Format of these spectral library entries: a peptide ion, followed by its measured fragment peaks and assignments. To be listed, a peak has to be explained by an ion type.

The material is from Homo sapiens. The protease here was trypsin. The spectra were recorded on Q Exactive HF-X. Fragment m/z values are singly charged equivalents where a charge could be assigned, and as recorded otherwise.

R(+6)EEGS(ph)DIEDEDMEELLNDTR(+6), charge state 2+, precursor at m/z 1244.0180
233.095:2 = int ME-CO
261.089:2 = int ME
282.186:19 = y2+
292.170:2 = b2+
421.217:2 = b3+
547.259:3 = b5-H3PO4+
624.350:2 = y5+
662.284:5 = b6-H3PO4+
737.418:2 = y6+
866.450:2 = y7+
1019.428:7 = b9-H3PO4+
1126.557:11 = y9+
1195.035:100 = precursor-H3PO4++
1263.521:3 = b11-H3PO4+
1370.609:10 = y11+
1614.690:3 = y13+
1727.771:10 = y14+
2107.873:12 = b18-H3PO4+
2487.025:47 = precursor+
Chance of being right: 0.99